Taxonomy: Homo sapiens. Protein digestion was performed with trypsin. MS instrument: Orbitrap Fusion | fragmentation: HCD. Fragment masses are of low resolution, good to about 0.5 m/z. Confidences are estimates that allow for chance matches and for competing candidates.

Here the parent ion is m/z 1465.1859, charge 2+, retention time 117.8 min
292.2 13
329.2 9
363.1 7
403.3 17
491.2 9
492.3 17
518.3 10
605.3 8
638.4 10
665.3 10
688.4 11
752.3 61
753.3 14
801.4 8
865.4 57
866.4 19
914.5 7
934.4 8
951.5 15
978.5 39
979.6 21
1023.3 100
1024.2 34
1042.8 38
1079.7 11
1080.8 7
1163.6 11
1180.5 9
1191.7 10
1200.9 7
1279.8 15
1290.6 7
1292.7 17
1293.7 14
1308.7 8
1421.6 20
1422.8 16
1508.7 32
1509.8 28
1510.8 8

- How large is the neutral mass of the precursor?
  Neutral mass = 2 × (m/z − 1.00728) = 2928.357 Da.

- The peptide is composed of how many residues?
  Length: 25 residues.

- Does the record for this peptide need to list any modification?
  Yes, specifically oxidation on M21.

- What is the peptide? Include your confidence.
  - YQAELSQMQTQISETNVILSM(+15.99)DNNR: confident

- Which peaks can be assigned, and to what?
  [(292.2, "b2"), (363.1, "b3"), (403.3, "y3"), (492.3, "b4"), (518.3, "y4"), (605.3, "b5"), (665.3, "y5"), (752.3, "y6"), (753.3, "y6 iso1"), (865.4, "y7"), (866.4, "y7 iso1"), (934.4, "b8-NH3"), (951.5, "b8"), (978.5, "y8"), (979.6, "y8 iso1"), (1079.7, "b9"), (1080.8, "b9 iso1"), (1180.5, "b10"), (1191.7, "y10"), (1290.6, "b11-H2O"), (1292.7, "y11"), (1293.7, "y11 iso1"), (1308.7, "b11"), (1421.6, "y12 or b12"), (1508.7, "y13"), (1509.8, "y13 iso1")]